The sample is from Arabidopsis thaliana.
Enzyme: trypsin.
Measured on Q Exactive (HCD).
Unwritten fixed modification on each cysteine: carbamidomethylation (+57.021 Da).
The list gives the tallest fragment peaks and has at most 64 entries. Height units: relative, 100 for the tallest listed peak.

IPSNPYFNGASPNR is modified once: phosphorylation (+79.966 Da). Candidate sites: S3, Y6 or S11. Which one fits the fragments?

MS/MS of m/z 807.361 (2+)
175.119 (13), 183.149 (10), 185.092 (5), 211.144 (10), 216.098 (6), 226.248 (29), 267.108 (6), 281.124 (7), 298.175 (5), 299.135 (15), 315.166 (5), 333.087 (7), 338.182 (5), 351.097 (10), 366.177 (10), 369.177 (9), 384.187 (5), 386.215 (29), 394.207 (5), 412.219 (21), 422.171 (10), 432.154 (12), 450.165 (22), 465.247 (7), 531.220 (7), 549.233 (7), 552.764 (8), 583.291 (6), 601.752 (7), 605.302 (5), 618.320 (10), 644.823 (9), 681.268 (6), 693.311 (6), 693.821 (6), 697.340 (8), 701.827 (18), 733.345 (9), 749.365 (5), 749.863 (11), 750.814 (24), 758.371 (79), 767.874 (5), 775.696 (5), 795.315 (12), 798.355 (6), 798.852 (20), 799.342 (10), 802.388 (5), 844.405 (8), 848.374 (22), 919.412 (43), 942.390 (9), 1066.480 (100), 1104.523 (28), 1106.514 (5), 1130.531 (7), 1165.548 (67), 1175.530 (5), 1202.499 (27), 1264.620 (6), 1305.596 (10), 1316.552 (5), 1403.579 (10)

The modification lies on S11, hence IPSNPYFNGAS(+79.97)PNR. Take y6 at 681.268, y7 at 795.315 and y8 at 942.390: this evidence fits S11 and not Y6. The fragment evidence, b4 at 412.219, y7 at 795.315 and y10 at 1202.499, agrees with S11 but not with S3.

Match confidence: confident
Peak annotations:
| m/z | ion |
|---|---|
| 175.119 | y1 |
| 183.149 | a2 |
| 185.092 | internal PS |
| 211.144 | b2 |
| 281.124 | internal PSN-H2O |
| 298.175 | b3 |
| 299.135 | internal PSN |
| 386.215 | y3 |
| 394.207 | b4-H2O |
| 412.219 | b4 |
| 552.764 | y10-H3PO4(2+) |
| 583.291 | y6-H3PO4 |
| 601.752 | y10(2+) |
| 681.268 | y6 |
| 697.340 | y7-H3PO4 |
| 701.827 | y13-H3PO4(2+) |
| 750.814 | y13(2+) |
| 758.371 | precursor-H3PO4(2+) |
| 795.315 | y7 |
| 798.355 | precursor-H2O(2+) |
| 798.852 | precursor-NH3(2+) |
| 844.405 | y8-H3PO4 |
| 942.390 | y8 |
| 1104.523 | y10-H3PO4 |
| 1130.531 | b11-H3PO4 |
| 1202.499 | y10 |
| 1305.596 | y12-H3PO4 |
| 1316.552 | y11 |
| 1403.579 | y12 |